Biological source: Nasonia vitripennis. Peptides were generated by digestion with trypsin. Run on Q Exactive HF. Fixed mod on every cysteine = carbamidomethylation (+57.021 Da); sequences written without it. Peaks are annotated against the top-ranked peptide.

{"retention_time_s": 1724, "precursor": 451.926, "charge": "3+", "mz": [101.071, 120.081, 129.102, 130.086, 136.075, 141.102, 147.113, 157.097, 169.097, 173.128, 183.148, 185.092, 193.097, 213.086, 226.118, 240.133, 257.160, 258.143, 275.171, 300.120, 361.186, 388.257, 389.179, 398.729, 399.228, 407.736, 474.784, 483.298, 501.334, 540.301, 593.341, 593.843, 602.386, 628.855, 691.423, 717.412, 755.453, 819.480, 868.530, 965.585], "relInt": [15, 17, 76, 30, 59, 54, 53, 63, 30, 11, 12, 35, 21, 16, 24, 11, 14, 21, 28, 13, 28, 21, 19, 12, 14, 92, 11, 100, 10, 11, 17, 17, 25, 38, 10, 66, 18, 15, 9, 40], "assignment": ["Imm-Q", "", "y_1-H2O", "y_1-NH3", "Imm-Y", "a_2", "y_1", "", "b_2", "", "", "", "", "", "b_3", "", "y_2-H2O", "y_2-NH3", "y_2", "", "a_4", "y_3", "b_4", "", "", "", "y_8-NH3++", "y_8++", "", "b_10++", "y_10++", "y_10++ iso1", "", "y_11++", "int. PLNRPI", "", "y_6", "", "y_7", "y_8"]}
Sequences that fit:
  PAGYPLNRPIQK [0.99]
Modified residues: none
Calculated mass: 1352.7565 Da
Share of listed intensity explained: 63%
Cleavages seen: 9 of 11
Source protein: Uncharacterized protein (100118565, A0A7M6UW47)
Residues the ladder does not order: N7-P9